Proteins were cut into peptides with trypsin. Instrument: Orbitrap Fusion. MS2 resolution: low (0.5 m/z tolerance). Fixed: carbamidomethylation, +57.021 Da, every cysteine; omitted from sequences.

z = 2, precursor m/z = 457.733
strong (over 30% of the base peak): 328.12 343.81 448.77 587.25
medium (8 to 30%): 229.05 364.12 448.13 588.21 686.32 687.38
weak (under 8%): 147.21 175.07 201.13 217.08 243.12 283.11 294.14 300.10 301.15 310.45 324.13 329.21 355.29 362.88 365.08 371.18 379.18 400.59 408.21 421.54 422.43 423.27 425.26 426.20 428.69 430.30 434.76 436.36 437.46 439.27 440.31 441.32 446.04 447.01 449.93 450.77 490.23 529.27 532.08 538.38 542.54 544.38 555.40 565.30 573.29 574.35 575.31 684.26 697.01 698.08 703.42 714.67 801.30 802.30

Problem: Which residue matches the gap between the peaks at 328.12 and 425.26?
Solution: Measured gap 97.14 versus residue mass 97.05: a match to proline (P).

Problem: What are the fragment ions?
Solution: y4 = 490.23 | y5 +P = 587.25 | y5(2+) = 294.14 | y6 +V = 686.32 | y6(2+) = 343.81 | y7 +D = 801.30 | b2 +ID = 229.05 | b3 +V = 328.12 | b4 +P = 425.26 | a2 = 201.13 | a3 = 300.10 | parent-18(2+) = 448.77 | y5 M+1 = 588.21 | y6 M+1 = 687.38 | y7 M+1 = 802.30

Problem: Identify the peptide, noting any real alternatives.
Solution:
1) IDVPEEGR	secure